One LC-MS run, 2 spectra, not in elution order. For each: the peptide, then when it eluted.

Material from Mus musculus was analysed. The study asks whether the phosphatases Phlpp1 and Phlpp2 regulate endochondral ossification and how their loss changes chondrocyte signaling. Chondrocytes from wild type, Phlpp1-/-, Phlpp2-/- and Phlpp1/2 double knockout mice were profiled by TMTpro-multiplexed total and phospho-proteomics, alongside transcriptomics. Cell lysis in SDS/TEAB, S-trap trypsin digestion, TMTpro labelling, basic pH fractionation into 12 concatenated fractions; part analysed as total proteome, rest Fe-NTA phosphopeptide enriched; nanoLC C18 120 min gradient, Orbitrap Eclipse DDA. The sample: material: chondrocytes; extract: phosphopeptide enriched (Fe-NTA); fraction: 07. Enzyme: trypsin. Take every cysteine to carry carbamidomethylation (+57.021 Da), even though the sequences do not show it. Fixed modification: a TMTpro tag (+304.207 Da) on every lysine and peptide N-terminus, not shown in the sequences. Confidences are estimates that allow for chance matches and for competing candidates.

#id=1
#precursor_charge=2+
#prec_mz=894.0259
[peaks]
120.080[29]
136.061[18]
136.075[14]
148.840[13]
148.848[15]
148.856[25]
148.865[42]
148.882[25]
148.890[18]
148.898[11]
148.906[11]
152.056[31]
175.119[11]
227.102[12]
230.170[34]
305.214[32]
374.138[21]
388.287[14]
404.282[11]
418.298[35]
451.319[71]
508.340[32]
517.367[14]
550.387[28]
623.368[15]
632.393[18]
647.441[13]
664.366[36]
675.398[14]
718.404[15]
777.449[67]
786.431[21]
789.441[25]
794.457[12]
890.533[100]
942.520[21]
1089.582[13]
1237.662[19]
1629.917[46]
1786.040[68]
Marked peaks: 451.319 y1+, 550.387 y2+, 794.457 y4+, 418.298 b1+, 517.367 b2+, 632.393 b3+, 1237.662 b8+, 120.080 Imm-F, 305.214 cleaved tag
Peptide matches:
#1 LVDTFLEDVK, 99%
Elution time: 117.3 minutes

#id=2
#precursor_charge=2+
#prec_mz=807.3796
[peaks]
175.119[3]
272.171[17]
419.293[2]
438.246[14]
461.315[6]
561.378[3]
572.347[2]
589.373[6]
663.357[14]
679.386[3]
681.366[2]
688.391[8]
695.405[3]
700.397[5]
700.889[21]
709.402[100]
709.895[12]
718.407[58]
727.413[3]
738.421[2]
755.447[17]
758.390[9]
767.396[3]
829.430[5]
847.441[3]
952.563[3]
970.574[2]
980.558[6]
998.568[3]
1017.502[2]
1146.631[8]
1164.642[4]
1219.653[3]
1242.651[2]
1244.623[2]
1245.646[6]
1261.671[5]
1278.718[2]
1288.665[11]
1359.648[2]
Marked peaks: 175.119 y1+, 272.171 y2+, 461.315 b1+, 589.373 b2+, 438.246 y4-H3PO4+, 663.357 y6-H3PO4+, 572.347 b2-NH3+, 755.447 b4-H3PO4+, 980.558 b6-H3PO4+, 1244.623 b8-H3PO4+, 561.378 a2+, 758.390 precursor-H3PO4++
Peptide matches:
#1 RQPS[Phospho]PQPS[Phospho]PR, 99%
Elution time: 28.0 minutes